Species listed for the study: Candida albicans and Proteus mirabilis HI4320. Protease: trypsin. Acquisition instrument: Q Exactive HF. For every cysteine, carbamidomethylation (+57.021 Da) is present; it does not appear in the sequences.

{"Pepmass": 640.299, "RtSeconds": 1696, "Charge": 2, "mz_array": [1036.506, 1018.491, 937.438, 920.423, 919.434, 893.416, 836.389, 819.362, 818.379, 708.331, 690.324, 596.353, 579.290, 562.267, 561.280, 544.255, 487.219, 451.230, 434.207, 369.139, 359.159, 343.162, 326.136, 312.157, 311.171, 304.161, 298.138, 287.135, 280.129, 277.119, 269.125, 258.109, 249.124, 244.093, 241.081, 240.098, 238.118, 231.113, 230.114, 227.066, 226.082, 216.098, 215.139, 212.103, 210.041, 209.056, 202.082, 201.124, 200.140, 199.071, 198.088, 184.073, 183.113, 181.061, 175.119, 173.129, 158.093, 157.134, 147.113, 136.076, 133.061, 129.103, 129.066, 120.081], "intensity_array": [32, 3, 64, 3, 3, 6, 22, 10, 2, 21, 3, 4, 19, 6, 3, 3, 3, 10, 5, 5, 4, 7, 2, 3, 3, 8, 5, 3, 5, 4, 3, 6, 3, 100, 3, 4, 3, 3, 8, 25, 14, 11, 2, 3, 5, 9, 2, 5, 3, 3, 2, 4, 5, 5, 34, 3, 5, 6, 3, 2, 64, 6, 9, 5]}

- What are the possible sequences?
  DQVTQEQFER
Assignment confidence: 99%

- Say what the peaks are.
  120.081 imm(F)
158.093 y1-NH3
173.129 int. VT-CO
175.119 y1
183.113 int. VT-H2O
201.124 int. VT
212.103 int. TQ-H2O
216.098 a2
226.082 b2-H2O
227.066 b2-NH3
230.114 int. TQ
240.098 int. QE-H2O
244.093 b2
249.124 int. FE-CO
258.109 int. QE
277.119 int. FE
287.135 y2-NH3
304.161 y2
326.136 b3-NH3
343.162 b3
359.159 int. TQE
434.207 y3-NH3
451.230 y3
561.280 y4-H2O
562.267 y4-NH3
579.290 y4
690.324 y5-H2O
708.331 y5
818.379 y6-H2O
819.362 y6-NH3
836.389 y6
919.434 y7-H2O
937.438 y7
1018.491 y8-H2O
1036.506 y8